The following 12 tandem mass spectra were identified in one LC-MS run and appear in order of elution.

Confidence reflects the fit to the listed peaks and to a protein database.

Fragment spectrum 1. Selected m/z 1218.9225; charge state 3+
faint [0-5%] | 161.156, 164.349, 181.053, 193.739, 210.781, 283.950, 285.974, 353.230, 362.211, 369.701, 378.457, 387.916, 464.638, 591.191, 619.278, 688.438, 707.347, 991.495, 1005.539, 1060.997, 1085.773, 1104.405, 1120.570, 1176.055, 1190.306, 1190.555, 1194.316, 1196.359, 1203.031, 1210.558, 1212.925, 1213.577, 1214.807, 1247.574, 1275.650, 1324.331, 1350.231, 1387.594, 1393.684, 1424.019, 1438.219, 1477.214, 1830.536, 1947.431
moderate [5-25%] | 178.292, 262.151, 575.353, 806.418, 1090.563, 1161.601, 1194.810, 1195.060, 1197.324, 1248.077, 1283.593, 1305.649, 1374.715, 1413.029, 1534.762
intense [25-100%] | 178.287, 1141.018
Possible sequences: {"ALHEANAVGQVAGGVPAM(ox)C(cam)DGVTQGQDGMELSLLSR": "fairly confident, 90%"}
Peak annotations: {"y2": 262.151, "y5": 575.353, "y6": 688.438, "y9": 1005.539, "y10": 1120.570, "y12": 1305.649, "y14": 1534.762, "y21++": 1141.018, "y22++": 1190.555, "y24++": 1247.574, "b7": 707.347, "b8": 806.418, "b10": 991.495, "b11": 1090.563, "b12": 1161.601, "b14": 1275.650, "b15": 1374.715, "b22++": 1060.997, "y23-NH3++": 1210.558, "b25-H2O++": 1195.060, "internal PAM(ox)C(cam)D": 591.191, "y24++ M+1": 1248.077}

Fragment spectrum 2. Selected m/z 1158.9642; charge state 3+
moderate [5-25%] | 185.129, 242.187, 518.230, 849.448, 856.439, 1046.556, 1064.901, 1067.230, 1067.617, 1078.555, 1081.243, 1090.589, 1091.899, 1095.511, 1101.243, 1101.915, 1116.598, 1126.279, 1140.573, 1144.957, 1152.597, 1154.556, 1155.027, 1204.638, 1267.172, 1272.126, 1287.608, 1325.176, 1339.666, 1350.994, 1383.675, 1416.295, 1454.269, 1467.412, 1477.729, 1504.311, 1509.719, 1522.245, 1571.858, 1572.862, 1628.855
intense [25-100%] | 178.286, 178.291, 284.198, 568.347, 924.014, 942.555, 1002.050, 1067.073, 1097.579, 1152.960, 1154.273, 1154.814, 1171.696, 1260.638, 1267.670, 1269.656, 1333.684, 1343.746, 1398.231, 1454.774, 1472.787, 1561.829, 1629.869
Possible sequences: {"VAIANVLKEEGFIEDFKVEGDTKPELELTLK": "fairly confident, 90%"}
Peak annotations: {"y8": 942.555, "y10": 1171.696, "y12": 1343.746, "y13": 1472.787, "y14": 1571.858, "y16++": 924.014, "y21++": 1204.638, "y23++": 1333.684, "y25++": 1454.269, "b3": 284.198, "b6": 568.347, "b10": 1067.617, "b15": 1628.855, "b18++": 1002.050, "b21++": 1152.597, "b23++": 1267.172, "y2-H2O": 242.187, "y13-H2O": 1454.774, "y22-NH3++": 1260.638, "y23-NH3++": 1325.176, "parent-H2O+++": 1152.960, "b23++ M+1": 1267.670, "y14 M+1": 1572.862, "b15 M+1": 1629.869}

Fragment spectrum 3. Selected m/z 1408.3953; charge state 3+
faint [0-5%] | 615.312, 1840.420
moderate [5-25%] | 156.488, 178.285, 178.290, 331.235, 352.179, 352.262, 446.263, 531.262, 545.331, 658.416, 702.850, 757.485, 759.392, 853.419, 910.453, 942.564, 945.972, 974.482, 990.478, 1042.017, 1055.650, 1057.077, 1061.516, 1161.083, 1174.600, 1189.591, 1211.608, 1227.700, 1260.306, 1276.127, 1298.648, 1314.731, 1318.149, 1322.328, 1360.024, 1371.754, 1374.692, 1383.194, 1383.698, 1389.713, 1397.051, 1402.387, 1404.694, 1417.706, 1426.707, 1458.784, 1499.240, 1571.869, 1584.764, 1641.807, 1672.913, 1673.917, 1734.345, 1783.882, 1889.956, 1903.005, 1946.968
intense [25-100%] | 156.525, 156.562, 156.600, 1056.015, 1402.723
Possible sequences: {"RISEETHHALTELSTNAGYPITETLSGSGDLGQVLVDAIK": "confident, 99%"}
Peak annotations: {"y3": 331.235, "y4": 446.263, "y5": 545.331, "y6": 658.416, "y7": 757.485, "y9": 942.564, "y10": 1055.650, "y12": 1227.700, "y13": 1314.731, "y14": 1371.754, "y15": 1458.784, "y16": 1571.869, "y17": 1672.913, "y19": 1903.005, "y21++": 1057.077, "b5": 615.312, "b7": 853.419, "b8": 990.478, "b9": 1061.516, "b9++": 531.262, "b10": 1174.600, "b12": 1404.694, "b12++": 702.850, "b13++": 759.392, "b16++": 910.453, "b17++": 945.972, "b18++": 974.482, "b19++": 1056.015, "b21++": 1161.083, "b22++": 1211.608, "b23++": 1276.127, "b25++": 1383.194, "b26++": 1426.707, "b30++": 1584.764, "b37++": 1946.968, "b24-NH3++": 1318.149, "b25-NH3++": 1374.692, "b26-H2O++": 1417.706, "parent-H2O+++": 1402.387, "parent-NH3+++": 1402.723, "b25++ M+1": 1383.698, "y17 M+1": 1673.917}

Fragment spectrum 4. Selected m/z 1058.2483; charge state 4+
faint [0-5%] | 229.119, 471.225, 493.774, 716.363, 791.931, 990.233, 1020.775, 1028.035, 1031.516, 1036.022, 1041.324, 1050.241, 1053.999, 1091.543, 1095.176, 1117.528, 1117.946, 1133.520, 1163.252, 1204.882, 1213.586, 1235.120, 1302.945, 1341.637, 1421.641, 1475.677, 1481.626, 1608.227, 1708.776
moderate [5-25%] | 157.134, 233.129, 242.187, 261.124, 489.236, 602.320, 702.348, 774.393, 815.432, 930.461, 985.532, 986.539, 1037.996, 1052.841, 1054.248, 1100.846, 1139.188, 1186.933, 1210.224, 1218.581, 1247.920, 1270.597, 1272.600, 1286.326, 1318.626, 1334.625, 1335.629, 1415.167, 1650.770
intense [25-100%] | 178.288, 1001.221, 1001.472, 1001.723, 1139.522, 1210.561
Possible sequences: {"LDPYINVDPGTMSPIQHGEVFVTEDGAETDLDLGHYER": "fairly confident, 90%"}
Peak annotations: {"y6": 774.393, "y9": 1117.528, "y10": 1218.581, "y13": 1475.677, "y30++": 1650.770, "y30+++": 1100.846, "y31+++": 1139.188, "y33+++": 1210.224, "y34+++": 1247.920, "y36+++": 1334.625, "y36++++": 1001.221, "b2": 229.119, "b4": 489.236, "b5": 602.320, "b6": 716.363, "b7": 815.432, "b8": 930.461, "y20-NH3++": 1139.522, "b4-H2O": 471.225, "parent-NH3++++": 1053.999, "internal PYINVD": 702.348, "y36++++ M+1": 1001.472, "y36++++ M+2": 1001.723, "parent-NH3++++ M+1": 1054.248, "y33+++ M+1": 1210.561}

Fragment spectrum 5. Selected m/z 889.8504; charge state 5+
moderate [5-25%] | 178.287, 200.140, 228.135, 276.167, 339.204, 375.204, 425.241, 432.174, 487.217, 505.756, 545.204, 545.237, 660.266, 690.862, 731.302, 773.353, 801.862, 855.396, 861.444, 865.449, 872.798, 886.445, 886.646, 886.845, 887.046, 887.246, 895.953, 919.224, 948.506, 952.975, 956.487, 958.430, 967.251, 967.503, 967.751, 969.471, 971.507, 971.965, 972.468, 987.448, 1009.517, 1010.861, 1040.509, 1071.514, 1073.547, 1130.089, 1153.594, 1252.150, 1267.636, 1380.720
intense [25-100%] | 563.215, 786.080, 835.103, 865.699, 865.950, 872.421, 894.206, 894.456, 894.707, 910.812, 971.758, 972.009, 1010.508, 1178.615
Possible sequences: {"TTNDMPIVDPQGFDALNLFPLQINPHFTNALPEGHKGETR": "fairly confident, 90%"}
Peak annotations: {"y2": 276.167, "y9": 1010.508, "y9++": 505.756, "y10+++": 375.204, "y16++": 895.953, "y17++": 952.975, "y18++": 1009.517, "y19++": 1073.547, "y20++": 1130.089, "y21++": 1178.615, "y21+++": 786.080, "y22++": 1252.150, "y22+++": 835.103, "y23+++": 872.798, "y24+++": 910.812, "y25+++": 948.506, "y31+++": 1153.594, "b4": 432.174, "b5": 563.215, "b6": 660.266, "b7": 773.353, "b8": 872.421, "b9": 987.448, "b5-H2O": 545.204, "b8-NH3": 855.396, "parent-NH3^5": 886.445, "internal LN-CO": 200.140, "internal LN": 228.135, "internal PLQ": 339.204, "internal PIVD": 425.241, "internal PQGFD": 545.237, "parent-NH3^5 M+1": 886.646, "parent-NH3^5 M+2": 886.845, "parent-NH3^5 M+3": 887.046}

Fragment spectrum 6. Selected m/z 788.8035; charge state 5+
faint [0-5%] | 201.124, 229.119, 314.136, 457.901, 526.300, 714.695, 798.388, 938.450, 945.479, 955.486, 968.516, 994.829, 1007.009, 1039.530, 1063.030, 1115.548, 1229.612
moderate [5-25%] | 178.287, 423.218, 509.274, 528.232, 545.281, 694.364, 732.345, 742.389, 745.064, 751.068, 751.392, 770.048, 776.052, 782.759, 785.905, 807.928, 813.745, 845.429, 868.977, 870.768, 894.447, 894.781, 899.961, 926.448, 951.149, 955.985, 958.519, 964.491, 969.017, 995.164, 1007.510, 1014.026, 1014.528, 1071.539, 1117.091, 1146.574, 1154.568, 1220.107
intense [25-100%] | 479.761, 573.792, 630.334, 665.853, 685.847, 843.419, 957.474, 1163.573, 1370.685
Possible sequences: {"GHHTDIAIIMGLAGNLPDTVDIDSIPSFIQDVNTHGR": "confident, 99%"}
Peak annotations: {"y7": 798.388, "y8": 926.448, "y9": 1039.530, "y12": 1370.685, "y12++": 685.847, "y13++": 742.389, "y14++": 785.905, "y15++": 843.419, "y16++": 899.961, "y17++": 957.474, "y18++": 1007.009, "y21++": 1163.573, "y21+++": 776.052, "y22++": 1220.107, "y22+++": 813.745, "y24+++": 870.768, "y25+++": 894.447, "y27+++": 951.149, "y28+++": 994.829, "b7": 732.345, "b8": 845.429, "b8++": 423.218, "b9": 958.519, "b9++": 479.761, "b10++": 545.281, "b11": 1146.574, "b11++": 573.792, "b12++": 630.334, "b13++": 665.853, "b14++": 694.364, "b15++": 751.392, "b16++": 807.928, "b19++": 964.491, "b20++": 1014.026, "b21++": 1071.539, "b21+++": 714.695, "y21-H2O++": 1154.568, "b3-H2O": 314.136, "b19-H2O++": 955.486, "b19-NH3++": 955.985, "b21-NH3++": 1063.030, "internal TV": 201.124, "internal DI": 229.119, "internal PDTVD": 528.232, "y25+++ M+1": 894.781, "y28+++ M+1": 995.164, "y18++ M+1": 1007.510, "b20++ M+1": 1014.528}

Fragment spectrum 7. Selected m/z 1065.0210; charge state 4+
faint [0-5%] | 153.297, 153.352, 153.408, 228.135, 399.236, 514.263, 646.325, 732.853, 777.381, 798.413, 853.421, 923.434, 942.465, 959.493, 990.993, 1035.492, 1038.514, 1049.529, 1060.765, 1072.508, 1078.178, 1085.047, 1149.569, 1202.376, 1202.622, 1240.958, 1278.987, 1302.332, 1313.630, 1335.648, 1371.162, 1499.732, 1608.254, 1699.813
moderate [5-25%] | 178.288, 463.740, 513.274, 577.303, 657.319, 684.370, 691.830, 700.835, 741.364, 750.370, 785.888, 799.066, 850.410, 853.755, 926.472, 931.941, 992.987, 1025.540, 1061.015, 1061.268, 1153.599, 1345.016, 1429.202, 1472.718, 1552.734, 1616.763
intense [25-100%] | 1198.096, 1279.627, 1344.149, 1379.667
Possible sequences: {"RIEDGINQVQC(cam)SVAEYPEAITYLLEQYDRVEAEEAR": "confident, 99%"}
Peak annotations: {"y8": 959.493, "y15++": 942.465, "y16++": 992.987, "y17++": 1049.529, "y18++": 1085.047, "y19++": 1149.569, "y20++": 1198.096, "y20+++": 799.066, "y21++": 1279.627, "y21+++": 853.421, "y22++": 1344.149, "y23++": 1379.667, "y24++": 1429.202, "y25++": 1472.718, "y26++": 1552.734, "y26+++": 1035.492, "y27++": 1616.763, "y27+++": 1078.178, "b3": 399.236, "b4": 514.263, "b6": 684.370, "b7": 798.413, "b8": 926.472, "b8++": 463.740, "b9": 1025.540, "b9++": 513.274, "b10": 1153.599, "b10++": 577.303, "b11": 1313.630, "b11++": 657.319, "b12++": 700.835, "b13": 1499.732, "b13++": 750.370, "b14++": 785.888, "b15": 1699.813, "b15++": 850.410, "b16++": 931.941, "y22-NH3++": 1335.648, "y23-NH3++": 1371.162, "y27-NH3++": 1608.254, "b12-H2O++": 691.830, "b13-H2O++": 741.364, "b14-NH3++": 777.381, "b16-NH3++": 923.434, "parent-NH3++++": 1060.765, "internal IN": 228.135, "y21+++ M+1": 853.755, "parent-NH3++++ M+1": 1061.015, "parent-NH3++++ M+2": 1061.268}

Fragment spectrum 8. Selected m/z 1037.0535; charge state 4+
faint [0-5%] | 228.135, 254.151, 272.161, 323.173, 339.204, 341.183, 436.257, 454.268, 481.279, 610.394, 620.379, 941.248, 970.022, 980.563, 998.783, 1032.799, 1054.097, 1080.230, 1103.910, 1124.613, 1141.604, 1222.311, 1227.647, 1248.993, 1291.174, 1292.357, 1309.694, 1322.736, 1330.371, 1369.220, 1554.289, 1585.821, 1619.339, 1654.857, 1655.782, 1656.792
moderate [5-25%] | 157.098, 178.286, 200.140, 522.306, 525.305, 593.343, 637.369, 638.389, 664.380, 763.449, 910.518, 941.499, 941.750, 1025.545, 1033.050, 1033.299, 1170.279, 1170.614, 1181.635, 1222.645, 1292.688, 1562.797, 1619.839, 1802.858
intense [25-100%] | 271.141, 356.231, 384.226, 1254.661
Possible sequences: {"GVNLPGVSIALPALAEKDKQDLIFGC(cam)EQGVDFVAASFIR": "confident, 99%"}
Peak annotations: {"y4": 522.306, "y5": 593.343, "y6": 664.380, "y7": 763.449, "y8": 910.518, "y9": 1025.545, "y10": 1124.613, "y11": 1181.635, "y12": 1309.694, "y15": 1655.782, "y16": 1802.858, "y28++": 1562.797, "y29++": 1619.339, "y30++": 1654.857, "y32+++": 1170.279, "y34+++": 1222.311, "y35+++": 1254.661, "y36+++": 1292.357, "y37+++": 1330.371, "b2": 157.098, "b3": 271.141, "b4": 384.226, "b5": 481.279, "b7": 637.369, "y28-NH3++": 1554.289, "a4": 356.231, "parent-NH3++++": 1032.799, "internal NL-CO": 200.140, "internal NL": 228.135, "internal PGV": 254.151, "internal SIA": 272.161, "internal PGVS": 341.183, "internal PGVSI": 454.268, "internal PGVSIA": 525.305, "parent-NH3++++ M+1": 1033.050, "parent-NH3++++ M+2": 1033.299, "y32+++ M+1": 1170.614, "y34+++ M+1": 1222.645, "y36+++ M+1": 1292.688, "y29++ M+1": 1619.839, "y15 M+1": 1656.792}

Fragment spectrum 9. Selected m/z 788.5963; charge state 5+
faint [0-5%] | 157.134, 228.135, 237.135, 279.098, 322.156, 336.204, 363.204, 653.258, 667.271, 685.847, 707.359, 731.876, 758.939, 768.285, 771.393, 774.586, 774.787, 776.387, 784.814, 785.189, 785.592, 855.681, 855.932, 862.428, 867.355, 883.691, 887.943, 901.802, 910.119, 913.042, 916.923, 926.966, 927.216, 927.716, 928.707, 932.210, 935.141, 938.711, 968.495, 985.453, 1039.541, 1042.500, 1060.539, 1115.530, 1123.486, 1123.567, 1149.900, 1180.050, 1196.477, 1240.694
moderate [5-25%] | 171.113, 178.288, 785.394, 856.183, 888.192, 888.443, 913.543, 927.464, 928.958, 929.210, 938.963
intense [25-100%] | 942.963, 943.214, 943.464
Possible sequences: {"AVGYEGNAHVTIAALIEFIHTATLLHDDVVDESDM(ox)R": "fairly confident, 90%"}
Peak annotations: {"y2": 322.156, "y5": 653.258, "y6": 768.285, "y7": 867.355, "y10": 1196.477, "y11++": 667.271, "y16++": 916.923, "y17++": 985.453, "y19++": 1115.530, "y20++": 1180.050, "y22+++": 862.428, "b2": 171.113, "b3": 228.135, "parent-NH3^5": 785.189, "parent-NH3^5 M+1": 785.394, "parent-NH3^5 M+2": 785.592}

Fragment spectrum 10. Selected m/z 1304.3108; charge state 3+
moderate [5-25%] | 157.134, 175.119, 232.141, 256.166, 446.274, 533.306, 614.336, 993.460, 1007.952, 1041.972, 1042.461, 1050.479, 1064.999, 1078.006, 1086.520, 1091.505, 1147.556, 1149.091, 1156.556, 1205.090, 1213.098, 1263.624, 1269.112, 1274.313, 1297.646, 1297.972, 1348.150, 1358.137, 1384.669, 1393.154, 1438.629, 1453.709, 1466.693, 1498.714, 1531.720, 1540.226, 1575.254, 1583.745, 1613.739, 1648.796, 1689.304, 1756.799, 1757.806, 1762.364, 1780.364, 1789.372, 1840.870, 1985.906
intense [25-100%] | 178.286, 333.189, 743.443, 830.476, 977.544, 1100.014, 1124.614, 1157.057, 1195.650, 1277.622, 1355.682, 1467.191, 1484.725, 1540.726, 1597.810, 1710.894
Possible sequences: {"ALAM(ox)GGIFGGEHSGVNDETQNVLLEC(cam)AFFSPLSITGR": "fairly confident, 90%"}
Peak annotations: {"y1": 175.119, "y2": 232.141, "y3": 333.189, "y4": 446.274, "y5": 533.306, "y7": 743.443, "y8": 830.476, "y9": 977.544, "y10": 1124.614, "y11": 1195.650, "y12": 1355.682, "y13": 1484.725, "y14": 1597.810, "y15": 1710.894, "b3": 256.166, "y31-NH3++": 1689.304, "b21-H2O++": 1042.461, "b24-H2O++": 1205.090, "a2": 157.134}

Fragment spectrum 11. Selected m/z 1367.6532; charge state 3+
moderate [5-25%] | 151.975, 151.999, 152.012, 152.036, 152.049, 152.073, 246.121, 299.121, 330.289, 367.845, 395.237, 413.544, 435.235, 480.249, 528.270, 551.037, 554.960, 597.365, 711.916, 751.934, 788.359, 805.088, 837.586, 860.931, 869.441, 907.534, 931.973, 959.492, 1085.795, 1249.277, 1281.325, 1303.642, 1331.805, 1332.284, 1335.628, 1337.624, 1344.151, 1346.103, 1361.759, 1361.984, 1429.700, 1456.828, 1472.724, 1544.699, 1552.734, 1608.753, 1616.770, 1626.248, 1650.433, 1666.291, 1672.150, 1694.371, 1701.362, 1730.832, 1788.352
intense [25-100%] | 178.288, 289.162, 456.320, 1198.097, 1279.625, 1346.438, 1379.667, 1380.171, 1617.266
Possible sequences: {"IEDGINQVQC(cam)SVAEYPEAITYLLEQYDRVEAEEAR": "fairly confident, 90%"}
Peak annotations: {"y8": 959.492, "y8++": 480.249, "y14++": 860.931, "y20++": 1198.097, "y21++": 1279.625, "y22++": 1344.151, "y23++": 1379.667, "y25++": 1472.724, "y26++": 1552.734, "y27++": 1616.770, "y28++": 1666.291, "b5": 528.270, "b8": 869.441, "y22-NH3++": 1335.628, "parent-NH3+++": 1361.984, "y23++ M+1": 1380.171, "y27++ M+1": 1617.266}

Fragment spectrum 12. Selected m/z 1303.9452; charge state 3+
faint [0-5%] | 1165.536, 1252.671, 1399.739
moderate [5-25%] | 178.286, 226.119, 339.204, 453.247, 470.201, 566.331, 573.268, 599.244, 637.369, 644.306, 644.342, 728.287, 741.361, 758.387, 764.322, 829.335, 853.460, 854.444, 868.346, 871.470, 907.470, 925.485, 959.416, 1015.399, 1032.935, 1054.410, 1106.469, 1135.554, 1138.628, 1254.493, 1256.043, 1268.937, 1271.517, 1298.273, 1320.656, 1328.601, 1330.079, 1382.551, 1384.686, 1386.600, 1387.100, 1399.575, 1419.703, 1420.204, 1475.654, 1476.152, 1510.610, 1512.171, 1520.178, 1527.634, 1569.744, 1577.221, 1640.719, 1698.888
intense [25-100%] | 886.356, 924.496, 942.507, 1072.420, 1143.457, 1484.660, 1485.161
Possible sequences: {"GTFPQLNLAPVNFDALFM(ox)NYLQQQAGEGTEEHQDA": "confident, 99%"}
Peak annotations: {"y4": 470.201, "y5": 599.244, "y6": 728.287, "y7": 829.335, "y8": 886.356, "y9": 1015.399, "y10": 1072.420, "y11": 1143.457, "y12": 1271.517, "y13": 1399.575, "y14": 1527.634, "y14++": 764.322, "y15": 1640.719, "y17++": 959.416, "y18++": 1032.935, "y19++": 1106.469, "y22++": 1256.043, "y24++": 1386.600, "y26++": 1484.660, "y27++": 1520.178, "b6": 644.342, "b7": 758.387, "b8": 871.470, "b9": 942.507, "b11": 1138.628, "b12": 1252.671, "b13": 1399.739, "b16": 1698.888, "y8-H2O": 868.346, "y10-H2O": 1054.410, "y12-NH3": 1254.493, "y13-NH3": 1382.551, "y14-NH3": 1510.610, "y26-H2O++": 1475.654, "y26-NH3++": 1476.152, "b7-NH3": 741.361, "b8-H2O": 853.460, "b8-NH3": 854.444, "b9-H2O": 924.496, "b9-NH3": 925.485, "parent-NH3+++": 1298.273, "internal PQ": 226.119, "internal PQL": 339.204, "internal PQLN": 453.247, "internal PQLNL": 566.331, "internal PVNFD": 573.268, "internal PQLNLA": 637.369, "internal PVNFDA": 644.306, "y24++ M+1": 1387.100, "y26++ M+1": 1485.161}

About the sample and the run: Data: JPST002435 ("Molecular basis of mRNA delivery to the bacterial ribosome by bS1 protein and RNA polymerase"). Species of origin: Escherichia coli. Sample details: fraction: peptide SEC fraction 5. Digestion was done with trypsin. The spectra come from Orbitrap Fusion Lumos, and fragmentation was by HCD.